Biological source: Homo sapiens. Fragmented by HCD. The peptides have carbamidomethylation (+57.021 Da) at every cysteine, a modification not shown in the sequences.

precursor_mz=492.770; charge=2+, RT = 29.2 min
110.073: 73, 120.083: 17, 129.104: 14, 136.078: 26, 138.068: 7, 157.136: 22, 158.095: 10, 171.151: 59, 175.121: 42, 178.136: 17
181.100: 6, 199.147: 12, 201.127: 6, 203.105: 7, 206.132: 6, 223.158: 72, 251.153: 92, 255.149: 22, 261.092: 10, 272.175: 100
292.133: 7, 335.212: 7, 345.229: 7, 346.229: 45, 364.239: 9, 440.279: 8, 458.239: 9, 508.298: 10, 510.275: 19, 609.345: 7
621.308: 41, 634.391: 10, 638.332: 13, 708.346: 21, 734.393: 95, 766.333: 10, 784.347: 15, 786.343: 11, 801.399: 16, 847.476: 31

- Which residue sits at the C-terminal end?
  Arginine, written R.

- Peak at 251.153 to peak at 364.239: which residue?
  The gap amounts to 113.086; the matching residue is leucine or isoleucine (L/I) at residue mass 113.084.

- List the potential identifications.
    HLIYGEPR 99%

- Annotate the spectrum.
  272.175: y2, 734.393: y6, 251.153: b2, 110.073: Imm-H, 223.158: a2, 346.229: b3-H2O, 175.121: y1, 621.308: y5, 847.476: y7, 136.078: Imm-Y, 255.149: y2-NH3, 158.095: y1-NH3, 458.239: y4, 364.239: b3

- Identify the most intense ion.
  At m/z 272.175: y2, corresponding to the last 2 residues (PR), charge 1+.

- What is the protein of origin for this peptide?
  Melanoma-associated antigen 10 (MAGEA10, P43363), residues 261 to 268; the same sequence is also encoded elsewhere (other genes: 1).